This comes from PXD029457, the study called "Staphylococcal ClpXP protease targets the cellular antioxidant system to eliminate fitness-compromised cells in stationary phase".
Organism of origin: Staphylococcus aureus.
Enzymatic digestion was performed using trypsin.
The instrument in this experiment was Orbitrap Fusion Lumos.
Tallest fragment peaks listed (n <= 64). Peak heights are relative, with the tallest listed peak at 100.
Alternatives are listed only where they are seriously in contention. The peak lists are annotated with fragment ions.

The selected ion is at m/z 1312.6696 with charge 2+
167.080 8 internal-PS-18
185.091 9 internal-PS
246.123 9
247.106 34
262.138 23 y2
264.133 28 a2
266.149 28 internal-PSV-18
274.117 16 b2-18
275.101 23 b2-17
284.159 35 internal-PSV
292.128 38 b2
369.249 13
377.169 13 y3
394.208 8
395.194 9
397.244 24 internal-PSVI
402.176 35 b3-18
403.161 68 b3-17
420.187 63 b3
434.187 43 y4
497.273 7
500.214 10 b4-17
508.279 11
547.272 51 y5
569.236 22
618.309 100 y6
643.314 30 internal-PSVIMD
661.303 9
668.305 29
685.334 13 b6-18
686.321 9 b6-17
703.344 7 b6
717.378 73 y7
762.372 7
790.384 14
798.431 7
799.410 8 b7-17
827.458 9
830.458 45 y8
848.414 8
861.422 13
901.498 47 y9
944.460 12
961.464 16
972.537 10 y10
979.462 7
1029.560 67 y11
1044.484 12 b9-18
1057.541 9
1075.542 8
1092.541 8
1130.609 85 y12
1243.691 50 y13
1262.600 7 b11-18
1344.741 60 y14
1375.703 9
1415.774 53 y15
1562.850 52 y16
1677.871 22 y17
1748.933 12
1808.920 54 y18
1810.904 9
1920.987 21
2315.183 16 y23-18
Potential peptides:
  QYQPSVIMDFATLTGAAIVALGDDK, secure
Modified residues: none
Elemental formula: C117H186N28O38S
Calculated mass: 2623.3204 Da
Mass error: +1.6 ppm
Explained intensity: 81%
Precursor neutral mass: 2623.325 Da
Specificity: one end was not made by the enzyme
Order not fixed by the main ion series: Q1-Y2, P4-V6, D24-K25